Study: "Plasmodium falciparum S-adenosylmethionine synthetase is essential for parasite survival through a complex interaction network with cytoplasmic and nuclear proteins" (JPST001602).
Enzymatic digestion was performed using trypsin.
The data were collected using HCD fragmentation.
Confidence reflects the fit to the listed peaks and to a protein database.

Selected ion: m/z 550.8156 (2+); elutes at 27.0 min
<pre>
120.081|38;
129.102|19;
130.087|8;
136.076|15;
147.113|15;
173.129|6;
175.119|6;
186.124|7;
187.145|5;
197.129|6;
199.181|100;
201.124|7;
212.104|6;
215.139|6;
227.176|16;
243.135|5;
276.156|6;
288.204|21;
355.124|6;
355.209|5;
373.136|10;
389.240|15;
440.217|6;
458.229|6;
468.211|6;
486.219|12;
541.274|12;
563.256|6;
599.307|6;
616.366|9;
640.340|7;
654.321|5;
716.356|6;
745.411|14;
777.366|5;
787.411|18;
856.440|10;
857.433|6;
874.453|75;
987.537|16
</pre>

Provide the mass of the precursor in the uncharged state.
A neutral mass of 1099.617 Da follows from (m/z − 1.00728) × 2.

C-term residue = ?
Residue: lysine (K).

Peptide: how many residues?
A total of 9 residues.

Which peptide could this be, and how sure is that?
LIEENILEK
Confidence: very strong

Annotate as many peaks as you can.
y1-H2O+ = 129.102 | y1-NH3+ = 130.087 | y1+ = 147.113 | a2+ = 199.181 | int IE-CO = 215.139 | b2+ = 227.176 | int IE = 243.135 | y2+ = 276.156 | int EEN-H2O = 355.124 | int EEN = 373.136 | y3+ = 389.240 | int IEEN = 486.219 | b5+ = 599.307 | y5+ = 616.366 | y6+ = 745.411 | y7-H2O+ = 856.440 | y7-NH3+ = 857.433 | y7+ = 874.453 | y8+ = 987.537
Likely interfering peptide: LSNQPNLVFVGEHAK, 3+, precursor 551.63. Ions: b2+ = 201.124 | y3+ = 355.209 | y5+ = 541.274 | y6+ = 640.340 | b6+ = 654.321 | y7+ = 787.411